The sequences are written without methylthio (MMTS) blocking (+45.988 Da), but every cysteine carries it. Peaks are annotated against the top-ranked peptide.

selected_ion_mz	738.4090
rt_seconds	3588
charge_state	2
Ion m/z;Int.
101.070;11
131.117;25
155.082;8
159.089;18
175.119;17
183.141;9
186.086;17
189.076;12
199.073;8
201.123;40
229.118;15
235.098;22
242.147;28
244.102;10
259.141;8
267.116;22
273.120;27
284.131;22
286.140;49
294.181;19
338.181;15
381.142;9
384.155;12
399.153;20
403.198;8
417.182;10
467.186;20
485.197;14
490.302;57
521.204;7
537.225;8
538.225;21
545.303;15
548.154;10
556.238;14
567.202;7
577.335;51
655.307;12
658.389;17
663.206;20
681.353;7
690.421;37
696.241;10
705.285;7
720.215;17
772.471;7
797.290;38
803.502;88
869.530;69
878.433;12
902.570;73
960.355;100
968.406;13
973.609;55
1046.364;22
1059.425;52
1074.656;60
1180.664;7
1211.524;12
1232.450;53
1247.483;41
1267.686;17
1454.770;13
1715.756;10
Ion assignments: 294.181 y2, 490.302 y4, 577.335 y5, 690.421 y6, 803.502 y7, 902.570 y8, 973.609 y9, 1074.656 y10, 199.073 b2-18, 384.155 b4-18, 485.197 b5-18, 556.238 b6-18, 655.307 b7-18, 273.120 internal SGQ, 101.070 imm Q
Best hit: ESGQTAVLISPVFK - high, 99%
PTMs: none
Calculated mass: 1474.8031 Da
Precursor error: +0.2 ppm
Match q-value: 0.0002
Protein: MAM and LDL-receptor class A domain-containing protein 1-like (MALRD1, A0AAD8FMQ9)
Residues: 215-228
Order not fixed by the main ion series: E1-Q4, P11-V12, F13-K14
Probable co-eluting peptide: DIGMVYTEQCDR/2 at m/z 738.30, with 175.119 y1, 229.118 b2, 286.140 b3, 417.182 b4, 567.202 y4, 696.241 y5, 797.290 y6, 960.355 y7, 1059.425 y8, 1247.483 y10

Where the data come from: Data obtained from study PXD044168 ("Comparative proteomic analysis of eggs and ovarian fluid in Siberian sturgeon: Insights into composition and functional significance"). This one is from Acipenser baerii. Proteins were subjected to digestion with trypsin. Acquisition instrument: Orbitrap Exploris 480.